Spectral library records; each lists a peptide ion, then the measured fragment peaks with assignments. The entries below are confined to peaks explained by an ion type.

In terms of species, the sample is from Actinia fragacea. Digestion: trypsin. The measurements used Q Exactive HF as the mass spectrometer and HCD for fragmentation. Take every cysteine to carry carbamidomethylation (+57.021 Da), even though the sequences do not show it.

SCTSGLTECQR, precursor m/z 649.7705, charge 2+
101.071;23 immonium Q
102.055;13 immonium E
133.042;22 immonium C(cam)
175.118;30 y1
220.074;14 a2
248.069;52 b2
349.116;12 b3
391.126;14 TEC internal
463.204;20 y3
517.238;21 y9-H2O++
592.245;19 y4
693.294;66 y5
806.376;25 y6
863.399;74 y7
950.430;75 y8
1051.476;100 y9
ID confidence: 0.90

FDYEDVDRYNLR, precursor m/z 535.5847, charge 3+
102.055;4 immonium E
120.081;100 immonium F
136.076;26 immonium Y
175.119;11 y1
235.108;10 a2
263.103;7 b2
361.209;12 y5++
468.257;11 y7++
525.770;10 y8++
590.289;8 y9++
671.822;32 y10++
729.335;23 y11++
ID confidence: 0.99